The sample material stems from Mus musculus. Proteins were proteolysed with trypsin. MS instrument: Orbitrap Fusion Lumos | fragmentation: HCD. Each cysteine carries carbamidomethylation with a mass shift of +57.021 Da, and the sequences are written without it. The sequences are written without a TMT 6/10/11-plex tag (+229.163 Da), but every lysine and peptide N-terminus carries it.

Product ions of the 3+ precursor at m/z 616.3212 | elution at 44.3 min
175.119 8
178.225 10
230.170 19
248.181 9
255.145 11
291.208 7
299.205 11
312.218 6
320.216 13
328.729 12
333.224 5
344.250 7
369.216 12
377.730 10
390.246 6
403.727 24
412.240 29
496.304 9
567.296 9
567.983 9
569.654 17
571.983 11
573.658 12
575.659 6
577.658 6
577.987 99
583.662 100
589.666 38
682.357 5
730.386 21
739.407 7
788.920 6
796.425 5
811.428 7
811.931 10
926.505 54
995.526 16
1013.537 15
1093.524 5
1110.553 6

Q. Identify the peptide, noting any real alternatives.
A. RPRDS[+79.9663]PVLSNSGPR
Confidence in the match: near certain

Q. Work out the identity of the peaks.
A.
y1	175.119
intact tag	230.170
y2-NH3	255.145
b3²⁺	320.216
b4-NH3²⁺	369.216
b4²⁺	377.730
b5-H3PO4²⁺	412.240
prec-H3PO4³⁺	583.662
y13-H3PO4²⁺	682.357
y7	730.386
b12-H3PO4²⁺	739.407
y9	926.505
y10-H3PO4	995.526
y11-H3PO4	1110.553

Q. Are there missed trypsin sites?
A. Uncut after R3; total 1.